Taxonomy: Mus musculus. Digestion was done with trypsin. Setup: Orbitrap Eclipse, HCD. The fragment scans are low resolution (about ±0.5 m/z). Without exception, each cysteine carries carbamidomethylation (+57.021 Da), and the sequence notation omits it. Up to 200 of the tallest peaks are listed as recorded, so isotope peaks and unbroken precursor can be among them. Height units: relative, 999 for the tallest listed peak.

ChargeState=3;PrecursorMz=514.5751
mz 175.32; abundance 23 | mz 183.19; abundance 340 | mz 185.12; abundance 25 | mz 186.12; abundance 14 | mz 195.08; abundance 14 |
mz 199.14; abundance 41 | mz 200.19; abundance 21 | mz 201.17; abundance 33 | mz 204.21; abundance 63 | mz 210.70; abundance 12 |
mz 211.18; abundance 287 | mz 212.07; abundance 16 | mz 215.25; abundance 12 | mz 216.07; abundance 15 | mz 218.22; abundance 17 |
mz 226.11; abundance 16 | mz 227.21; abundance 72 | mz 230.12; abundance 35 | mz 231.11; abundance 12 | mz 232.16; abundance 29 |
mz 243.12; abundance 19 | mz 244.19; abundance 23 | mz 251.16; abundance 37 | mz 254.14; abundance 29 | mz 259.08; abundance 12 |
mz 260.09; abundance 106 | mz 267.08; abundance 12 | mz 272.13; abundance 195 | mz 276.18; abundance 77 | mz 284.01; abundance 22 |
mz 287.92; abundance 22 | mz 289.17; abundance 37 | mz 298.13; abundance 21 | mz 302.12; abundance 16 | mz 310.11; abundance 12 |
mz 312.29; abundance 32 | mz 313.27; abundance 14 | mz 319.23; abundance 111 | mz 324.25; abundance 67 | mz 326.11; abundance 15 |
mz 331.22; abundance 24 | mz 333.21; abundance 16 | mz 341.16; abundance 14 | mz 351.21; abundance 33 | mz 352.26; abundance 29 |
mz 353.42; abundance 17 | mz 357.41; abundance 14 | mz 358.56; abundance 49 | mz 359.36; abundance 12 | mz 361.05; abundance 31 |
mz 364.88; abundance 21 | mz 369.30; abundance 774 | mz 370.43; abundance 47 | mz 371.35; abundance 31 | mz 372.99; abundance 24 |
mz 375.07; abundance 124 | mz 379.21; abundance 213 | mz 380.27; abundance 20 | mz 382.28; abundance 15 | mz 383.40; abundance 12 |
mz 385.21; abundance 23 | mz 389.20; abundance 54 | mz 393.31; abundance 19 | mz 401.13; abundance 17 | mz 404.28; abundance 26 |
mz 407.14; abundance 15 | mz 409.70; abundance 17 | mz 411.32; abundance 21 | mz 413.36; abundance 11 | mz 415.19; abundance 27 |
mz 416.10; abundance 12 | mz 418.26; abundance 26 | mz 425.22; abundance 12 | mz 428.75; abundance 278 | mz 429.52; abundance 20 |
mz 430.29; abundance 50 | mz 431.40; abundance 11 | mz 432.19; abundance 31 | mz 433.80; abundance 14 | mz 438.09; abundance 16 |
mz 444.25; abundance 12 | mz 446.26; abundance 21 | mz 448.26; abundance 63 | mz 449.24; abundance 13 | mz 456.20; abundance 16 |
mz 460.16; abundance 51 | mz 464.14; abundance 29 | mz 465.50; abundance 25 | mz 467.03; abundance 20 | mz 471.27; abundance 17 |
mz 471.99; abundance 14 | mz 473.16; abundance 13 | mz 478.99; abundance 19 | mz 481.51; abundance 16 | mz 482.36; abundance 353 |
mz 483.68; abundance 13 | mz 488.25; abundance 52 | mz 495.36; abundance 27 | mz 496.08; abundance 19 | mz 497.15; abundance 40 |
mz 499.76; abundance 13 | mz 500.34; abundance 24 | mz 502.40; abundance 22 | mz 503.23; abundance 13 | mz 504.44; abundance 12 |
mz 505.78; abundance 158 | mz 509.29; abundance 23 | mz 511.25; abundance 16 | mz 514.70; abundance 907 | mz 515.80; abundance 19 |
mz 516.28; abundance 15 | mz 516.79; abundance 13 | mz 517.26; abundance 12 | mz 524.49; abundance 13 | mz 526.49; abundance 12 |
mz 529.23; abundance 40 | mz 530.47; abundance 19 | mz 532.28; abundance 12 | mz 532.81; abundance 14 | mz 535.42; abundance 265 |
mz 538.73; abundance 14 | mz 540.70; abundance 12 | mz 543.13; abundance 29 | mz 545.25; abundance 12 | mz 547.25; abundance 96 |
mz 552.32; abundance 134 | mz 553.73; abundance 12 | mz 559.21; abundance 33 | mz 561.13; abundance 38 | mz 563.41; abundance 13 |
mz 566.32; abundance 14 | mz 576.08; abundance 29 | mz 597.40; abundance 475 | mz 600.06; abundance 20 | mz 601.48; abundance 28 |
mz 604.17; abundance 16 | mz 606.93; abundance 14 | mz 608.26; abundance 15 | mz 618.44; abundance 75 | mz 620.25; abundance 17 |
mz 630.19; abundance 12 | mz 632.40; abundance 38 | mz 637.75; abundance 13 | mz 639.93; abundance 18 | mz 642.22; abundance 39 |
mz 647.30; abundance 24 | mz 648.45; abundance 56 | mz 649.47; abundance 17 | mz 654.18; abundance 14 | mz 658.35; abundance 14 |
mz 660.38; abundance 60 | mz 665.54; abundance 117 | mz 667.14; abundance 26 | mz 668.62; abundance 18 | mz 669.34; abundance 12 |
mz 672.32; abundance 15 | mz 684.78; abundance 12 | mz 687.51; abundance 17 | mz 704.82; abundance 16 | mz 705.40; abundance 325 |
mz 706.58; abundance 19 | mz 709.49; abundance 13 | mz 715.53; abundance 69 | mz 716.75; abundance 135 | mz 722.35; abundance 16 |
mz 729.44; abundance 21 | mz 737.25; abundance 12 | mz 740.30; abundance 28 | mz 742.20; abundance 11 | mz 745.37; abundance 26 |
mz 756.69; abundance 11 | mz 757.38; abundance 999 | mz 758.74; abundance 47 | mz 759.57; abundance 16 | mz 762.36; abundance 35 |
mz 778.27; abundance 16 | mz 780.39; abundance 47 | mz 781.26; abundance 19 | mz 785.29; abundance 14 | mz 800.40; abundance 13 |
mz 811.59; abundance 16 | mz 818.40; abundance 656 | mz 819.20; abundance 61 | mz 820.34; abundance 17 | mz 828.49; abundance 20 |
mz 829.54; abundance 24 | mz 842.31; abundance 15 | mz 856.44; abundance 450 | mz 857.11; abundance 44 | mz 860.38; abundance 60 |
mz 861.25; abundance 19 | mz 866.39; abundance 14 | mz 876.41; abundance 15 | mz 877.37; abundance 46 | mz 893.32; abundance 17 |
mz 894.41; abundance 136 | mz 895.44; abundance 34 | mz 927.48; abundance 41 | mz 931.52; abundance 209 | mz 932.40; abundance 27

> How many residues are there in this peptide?
14 residues long.

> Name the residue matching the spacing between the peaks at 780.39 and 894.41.
Here the gap is 114.02, a match for asparagine (N) with its residue mass of 114.04.

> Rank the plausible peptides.
1. LHEDGIDNLSEDGK, firm, 99%

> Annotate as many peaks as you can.
- y2, 204.21
- b2, 251.16
- y3, 319.23
- y4, 448.26
- y4 iso1, 449.24
- y5, 535.42
- b5, 552.32
- y6, 648.45
- y6 iso1, 649.47
- b6, 665.54
- b7, 780.39
- b7 iso1, 781.26
- b8, 894.41
- b8 iso1, 895.44

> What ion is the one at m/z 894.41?
Assignment for m/z 894.41: b8, i.e. the first 8 residues (LHEDGIDN), charge 1+.

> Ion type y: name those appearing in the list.
y2, y3, y4, y5 and y6.

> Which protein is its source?
tRNA pseudouridine synthase Pus10 (Pus10, Q9D3U0), residues 73 to 86.

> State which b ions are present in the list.
b2, b5, b6, b7 and b8.